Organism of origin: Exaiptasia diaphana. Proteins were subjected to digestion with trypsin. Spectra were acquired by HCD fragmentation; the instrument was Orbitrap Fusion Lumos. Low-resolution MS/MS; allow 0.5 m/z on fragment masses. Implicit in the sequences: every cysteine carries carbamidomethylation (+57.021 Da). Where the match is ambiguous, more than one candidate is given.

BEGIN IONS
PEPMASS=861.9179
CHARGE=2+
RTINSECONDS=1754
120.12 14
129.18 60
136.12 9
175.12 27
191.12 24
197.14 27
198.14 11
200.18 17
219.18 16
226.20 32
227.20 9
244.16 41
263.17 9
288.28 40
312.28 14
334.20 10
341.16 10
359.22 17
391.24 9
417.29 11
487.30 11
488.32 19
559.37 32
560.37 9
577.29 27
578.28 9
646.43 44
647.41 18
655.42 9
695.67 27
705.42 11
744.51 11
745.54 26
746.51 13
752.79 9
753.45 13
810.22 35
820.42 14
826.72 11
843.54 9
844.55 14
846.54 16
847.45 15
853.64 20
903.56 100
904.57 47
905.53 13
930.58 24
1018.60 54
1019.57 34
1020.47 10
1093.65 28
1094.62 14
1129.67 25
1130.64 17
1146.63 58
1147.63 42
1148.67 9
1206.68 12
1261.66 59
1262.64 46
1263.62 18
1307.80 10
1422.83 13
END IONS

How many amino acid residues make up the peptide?
16 residues long.

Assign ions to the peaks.
175.12 → y1 +R
288.28 → y2 +L
417.29 → y3 +E
488.32 → y4 +A
559.37 → y5 +A
646.43 → y6 +S
745.54 → y7 +V
846.54 → y8 +T
903.56 → y9 +G
1018.60 → y10 +D
1146.63 → y11 +Q
1261.66 → y12 +D
695.67 → y13++ +K
826.72 → y15++ +FD
219.18 → b2 +AF
334.20 → b3 +D
577.29 → b5 +KD
705.42 → b6 +Q
820.42 → b7 +D
191.12 → a2
120.12 → immonium F
578.28 → b5 isotope
647.41 → y6 isotope
746.51 → y7 isotope
904.57 → y9 isotope
1019.57 → y10 isotope
1147.63 → y11 isotope
1262.64 → y12 isotope

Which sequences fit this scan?
AFDKDQDGTVSAAELR 0.99

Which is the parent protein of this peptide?
EF-hand domain-containing protein (A0A913X793), residues 90 to 105.

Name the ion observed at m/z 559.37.
m/z 559.37 corresponds to y5, i.e. the last 5 residues (AAELR), charge 1+.